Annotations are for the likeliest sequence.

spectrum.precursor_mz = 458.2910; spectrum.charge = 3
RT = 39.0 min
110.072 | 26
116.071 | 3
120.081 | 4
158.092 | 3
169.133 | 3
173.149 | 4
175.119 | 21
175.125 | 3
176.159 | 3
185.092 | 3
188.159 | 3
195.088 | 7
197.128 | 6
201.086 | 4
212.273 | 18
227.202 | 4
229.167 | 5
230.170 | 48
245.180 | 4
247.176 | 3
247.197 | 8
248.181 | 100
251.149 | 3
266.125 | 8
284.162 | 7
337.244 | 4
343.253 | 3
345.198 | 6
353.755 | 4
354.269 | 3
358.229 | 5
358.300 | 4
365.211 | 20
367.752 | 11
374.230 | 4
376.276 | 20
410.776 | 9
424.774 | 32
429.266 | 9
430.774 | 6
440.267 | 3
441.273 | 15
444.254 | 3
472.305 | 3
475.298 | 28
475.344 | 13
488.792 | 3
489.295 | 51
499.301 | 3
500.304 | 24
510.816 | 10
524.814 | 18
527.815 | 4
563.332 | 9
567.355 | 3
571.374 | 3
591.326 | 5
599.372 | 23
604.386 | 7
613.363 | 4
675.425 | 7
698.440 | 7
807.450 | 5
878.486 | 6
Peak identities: 376.28 (y1) | 475.34 (y2) | 604.39 (y3) | 675.43 (y4) | 358.23 (b1) | 429.27 (b2) | 500.30 (b3) | 599.37 (b4) | 698.44 (b5) | 472.31 (a3) | 571.37 (a4) | 230.17 (intact tag)
Putative peptide: [TMT6plex]-QAAVVAEVK[TMT6plex] (near certain, 99%)
Modifications: a TMT 6/10/11-plex tag on the N-terminus and a TMT 6/10/11-plex tag on K9
Elemental formula: C56[13C]8H111N13[15N]2O17
Monoisotopic mass: 1371.8491 Da
Error: +1.5 ppm
Bonds covered: 8 of 8
Observed mass: 1371.851 Da

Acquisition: Species sampled: Synechococcus elongatus PCC 7942 = FACHB-805. Sample details: strain: PCC 7942; method: TMT labelling, nanoLC-MS/MS Q Exactive HF-X, HCD DDA; mixed conditions: uninduced, 2 h induced, 4 h induced degron system (3 replicates each). The proteins were cleaved with trypsin.